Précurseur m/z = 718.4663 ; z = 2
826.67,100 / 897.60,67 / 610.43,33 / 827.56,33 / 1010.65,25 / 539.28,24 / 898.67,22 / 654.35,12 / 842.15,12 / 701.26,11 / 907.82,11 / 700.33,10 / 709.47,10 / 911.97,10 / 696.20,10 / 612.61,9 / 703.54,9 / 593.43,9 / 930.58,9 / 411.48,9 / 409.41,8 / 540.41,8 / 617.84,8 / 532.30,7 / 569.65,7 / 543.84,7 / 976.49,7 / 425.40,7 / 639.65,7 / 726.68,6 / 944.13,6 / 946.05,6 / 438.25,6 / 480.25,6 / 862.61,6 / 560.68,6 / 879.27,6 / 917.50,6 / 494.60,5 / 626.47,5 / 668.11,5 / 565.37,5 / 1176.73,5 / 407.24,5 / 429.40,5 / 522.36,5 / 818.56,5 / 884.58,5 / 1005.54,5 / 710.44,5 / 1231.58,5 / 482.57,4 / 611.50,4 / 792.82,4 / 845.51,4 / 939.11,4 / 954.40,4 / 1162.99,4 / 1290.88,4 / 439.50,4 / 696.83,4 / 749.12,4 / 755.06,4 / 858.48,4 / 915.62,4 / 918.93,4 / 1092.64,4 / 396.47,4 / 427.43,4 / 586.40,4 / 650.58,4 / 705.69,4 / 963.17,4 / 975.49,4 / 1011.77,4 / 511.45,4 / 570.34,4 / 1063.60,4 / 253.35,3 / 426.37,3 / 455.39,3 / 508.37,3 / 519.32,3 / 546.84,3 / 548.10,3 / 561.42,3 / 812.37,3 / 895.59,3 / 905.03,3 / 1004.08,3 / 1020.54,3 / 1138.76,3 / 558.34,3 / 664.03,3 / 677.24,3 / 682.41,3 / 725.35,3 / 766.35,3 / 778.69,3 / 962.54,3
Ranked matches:
1) ALLQLAPATAILLK (secure)
PTMs: none; Chemical formula: C68H122N16O17; Calculated monoisotopic mass: 1434.9174 Da; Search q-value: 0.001; Order not shown by the fragments: A1-L3, P7-I11, L13-K14
Marked peaks: y8 = 826.67; y9 = 897.60; b6 = 610.43; y8 iso1 = 827.56; y10 = 1010.65; b5 = 539.28; y9 iso1 = 898.67; precursor-H2O++ = 709.47; b6-NH3 = 593.43; b4-NH3 = 409.41; b9-NH3 = 862.61; b12 = 1176.73; b5-NH3 = 522.36; b6 iso1 = 611.50; y10 iso1 = 1011.77; a5 = 511.45; b11 = 1063.60; y11 = 1138.76

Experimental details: Organisms in this study: Bathymodiolus thermophilus and Bathymodiolus azoricus. Recorded for this sample: material: gill tissue. The digesting enzyme was trypsin. The fragment scans are low resolution (about ±0.5 m/z).